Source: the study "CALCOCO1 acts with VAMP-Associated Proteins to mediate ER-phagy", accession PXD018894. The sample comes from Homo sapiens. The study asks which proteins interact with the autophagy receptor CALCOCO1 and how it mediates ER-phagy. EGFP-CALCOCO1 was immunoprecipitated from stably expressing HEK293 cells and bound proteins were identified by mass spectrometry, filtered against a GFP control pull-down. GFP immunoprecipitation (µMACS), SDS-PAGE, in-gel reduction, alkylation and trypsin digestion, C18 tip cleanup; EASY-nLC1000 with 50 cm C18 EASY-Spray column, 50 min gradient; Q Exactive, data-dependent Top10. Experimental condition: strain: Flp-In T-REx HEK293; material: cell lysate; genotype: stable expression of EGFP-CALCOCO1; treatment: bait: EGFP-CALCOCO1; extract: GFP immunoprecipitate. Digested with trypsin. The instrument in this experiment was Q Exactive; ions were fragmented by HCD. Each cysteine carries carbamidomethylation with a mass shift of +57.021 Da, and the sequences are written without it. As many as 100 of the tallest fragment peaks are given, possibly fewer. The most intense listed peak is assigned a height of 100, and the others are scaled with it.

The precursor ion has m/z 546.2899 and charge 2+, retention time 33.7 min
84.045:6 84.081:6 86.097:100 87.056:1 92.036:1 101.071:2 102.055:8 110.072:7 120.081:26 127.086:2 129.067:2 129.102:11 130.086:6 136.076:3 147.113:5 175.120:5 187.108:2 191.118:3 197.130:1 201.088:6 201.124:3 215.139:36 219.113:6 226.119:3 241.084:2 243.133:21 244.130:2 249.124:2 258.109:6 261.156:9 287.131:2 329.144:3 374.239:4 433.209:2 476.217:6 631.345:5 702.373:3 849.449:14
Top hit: IEFAEQINK, 0.99
Modified residues: none
Elemental formula: C49H78N12O16
Cleavages seen: 6 of 8
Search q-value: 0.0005
Protein: Pinin (PNN, Q9H307)
Fragment matches: [(84.045, "imm E-H2O"), (84.081, "imm K-NH3"), (86.097, "imm L/I"), (87.056, "imm N"), (101.071, "imm Q"), (102.055, "imm E"), (120.081, "imm F"), (129.102, "y1-H2O+"), (130.086, "y1-NH3+"), (147.113, "y1+"), (191.118, "internal-FA-CO"), (201.088, "internal-AE"), (215.139, "a2+"), (219.113, "internal-FA"), (243.133, "b2+"), (244.130, "y2-NH3+"), (258.109, "internal-EQ"), (261.156, "y2+"), (329.144, "internal-AEQ"), (374.239, "y3+"), (476.217, "internal-FAEQ"), (631.345, "y5+"), (702.373, "y6+"), (849.449, "y7+")]